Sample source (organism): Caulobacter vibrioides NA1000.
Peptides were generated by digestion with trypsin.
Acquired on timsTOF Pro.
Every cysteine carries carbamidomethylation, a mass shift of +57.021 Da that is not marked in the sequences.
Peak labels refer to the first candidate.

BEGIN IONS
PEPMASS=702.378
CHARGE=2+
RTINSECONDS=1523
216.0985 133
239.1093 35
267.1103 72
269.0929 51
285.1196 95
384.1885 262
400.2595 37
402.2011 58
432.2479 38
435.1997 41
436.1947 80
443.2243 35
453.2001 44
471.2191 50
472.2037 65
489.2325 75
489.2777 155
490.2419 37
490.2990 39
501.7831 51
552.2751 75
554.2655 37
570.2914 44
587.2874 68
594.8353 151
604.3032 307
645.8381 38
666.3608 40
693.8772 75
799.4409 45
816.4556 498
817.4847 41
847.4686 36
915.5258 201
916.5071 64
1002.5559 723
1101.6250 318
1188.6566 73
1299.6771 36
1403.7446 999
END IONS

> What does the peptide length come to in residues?
13 residues.

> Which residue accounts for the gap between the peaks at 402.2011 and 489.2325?
A residue mass of 87.0320, that of serine (S), matches the observed gap of 87.0314.

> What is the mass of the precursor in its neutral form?
1402.741 Da. Working: subtract the proton mass 1.00728 from the m/z, then multiply by 2.

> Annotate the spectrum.
216.0985 = b(2), 285.1196 = b(3)-H2O, 384.1885 = b(4)-H2O, 402.2011 = b(4), 471.2191 = b(5)-H2O, 472.2037 = b(5)-NH3, 489.2325 = b(5), 489.2777 = y(4), 501.7831 = y(9) 2+, 570.2914 = b(6)-H2O, 594.8353 = y(11) 2+, 604.3032 = y(5), 816.4556 = y(7), 915.5258 = y(8), 1002.5559 = y(9), 1101.6250 = y(10), 1188.6566 = y(11), 1403.7446 = p

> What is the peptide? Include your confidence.
NTSVSVLVDGKER, 0.99

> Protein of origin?
DNA-directed RNA polymerase subunit beta' (rpoC, Q9AAU1), residues 973 to 985.

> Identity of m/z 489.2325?
The m/z 489.2325 peak is b(5), meaning the first 5 residues (NTSVS), charge 1+.

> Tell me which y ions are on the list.
y4, y5, y7, y8, y9, y10 and y11.

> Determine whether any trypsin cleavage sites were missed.
The number of missed sites is 1: after K11.